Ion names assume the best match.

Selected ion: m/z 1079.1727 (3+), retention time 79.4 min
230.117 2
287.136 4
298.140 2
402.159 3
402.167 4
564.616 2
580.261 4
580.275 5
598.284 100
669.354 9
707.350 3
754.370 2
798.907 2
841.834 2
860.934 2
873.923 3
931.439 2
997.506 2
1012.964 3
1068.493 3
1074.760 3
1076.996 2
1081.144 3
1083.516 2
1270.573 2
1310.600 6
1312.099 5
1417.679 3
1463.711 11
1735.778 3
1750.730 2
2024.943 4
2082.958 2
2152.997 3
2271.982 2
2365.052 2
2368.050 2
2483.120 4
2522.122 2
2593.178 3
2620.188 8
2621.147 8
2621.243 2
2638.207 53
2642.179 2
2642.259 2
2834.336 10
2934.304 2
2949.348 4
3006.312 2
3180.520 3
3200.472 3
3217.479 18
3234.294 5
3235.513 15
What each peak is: y6 at 598.28, b26 at 2638.21, b15 at 1463.71, b28 at 2834.34, b7 at 669.35, b26-NH3 at 2621.15, b26-H2O at 2620.19, b26-H2O++ at 1310.60, y6-H2O at 580.28, b29 at 2949.35, y3 at 287.14, b19 at 2024.94, b21 at 2153.00, b21-NH3++ at 1068.49, b19++ at 1012.96, b28++ at 1417.68, b17++ at 873.92, y4 at 402.16, b21++ at 1077.00, b25-NH3 at 2522.12, y8 at 754.37, b23 at 2368.05, y11 at 1083.52, y2 at 230.12, b18++ at 931.44, b10 at 997.51
Peptide: QAVADALWAAHNGGTPWDYGATNNGVPVDGPN (90%)
Chemical formula: C142H203N41O47
Calculated monoisotopic mass: 3234.4755 Da
Precursor error: +6.4 ppm
Bond coverage: 13 of 31
Source protein: Baseplate protein J-like barrel domain-containing protein (A0A6M4B7M4)
Neutral mass: 3234.496 Da
Termini: one end was not made by the enzyme

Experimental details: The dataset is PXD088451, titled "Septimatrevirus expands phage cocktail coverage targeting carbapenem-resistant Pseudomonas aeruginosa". The digest was prepared with trypsin. MS instrument: timsTOF HT.